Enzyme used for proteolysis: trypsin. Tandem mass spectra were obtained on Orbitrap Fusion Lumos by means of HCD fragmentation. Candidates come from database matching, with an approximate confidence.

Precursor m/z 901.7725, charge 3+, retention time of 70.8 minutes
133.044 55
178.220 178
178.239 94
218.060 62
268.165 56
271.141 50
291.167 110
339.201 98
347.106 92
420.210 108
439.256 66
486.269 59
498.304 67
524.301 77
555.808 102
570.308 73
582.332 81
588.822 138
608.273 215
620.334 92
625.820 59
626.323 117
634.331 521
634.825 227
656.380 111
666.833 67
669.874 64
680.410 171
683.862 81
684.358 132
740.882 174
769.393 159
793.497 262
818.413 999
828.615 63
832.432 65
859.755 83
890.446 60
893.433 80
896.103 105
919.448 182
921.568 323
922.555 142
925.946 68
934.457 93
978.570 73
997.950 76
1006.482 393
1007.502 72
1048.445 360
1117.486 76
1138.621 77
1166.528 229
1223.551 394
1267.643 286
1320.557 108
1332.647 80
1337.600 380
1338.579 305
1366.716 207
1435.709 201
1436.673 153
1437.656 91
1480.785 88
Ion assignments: {"y3": 291.17, "y4": 420.21, "y6": 608.27, "y8": 818.41, "y9": 919.45, "y10": 1006.48, "y11": 1166.53, "y12": 1223.55, "y13": 1337.60, "y14": 1436.67, "b6": 680.41, "b7": 793.50, "b8": 921.57, "b9": 978.57, "b10": 1138.62, "b11": 1267.64, "b11++": 634.33, "b12": 1366.72, "b12++": 683.86, "b13": 1480.79, "b13++": 740.88, "b14++": 769.39, "y13-NH3": 1320.56, "b11-NH3++": 625.82, "b17-H2O++": 934.46, "prec-NH3+++": 896.10, "int. GC[+57.0215]": 218.06, "int. PLG": 268.17, "int. VNG": 271.14, "int. GC[+57.0215]E": 347.11, "imm. C(cam)": 133.04, "b12++ iso1": 684.36}
Best hit: PALRLELQGC[+57.0215]EVNGC[+57.0215]STPLGMESGK
Probability: 99%
Calculated monoisotopic mass: 2702.2826 Da
Mass error: +4.8 ppm
Share of listed intensity explained: 64%
Bond coverage: 15 of 24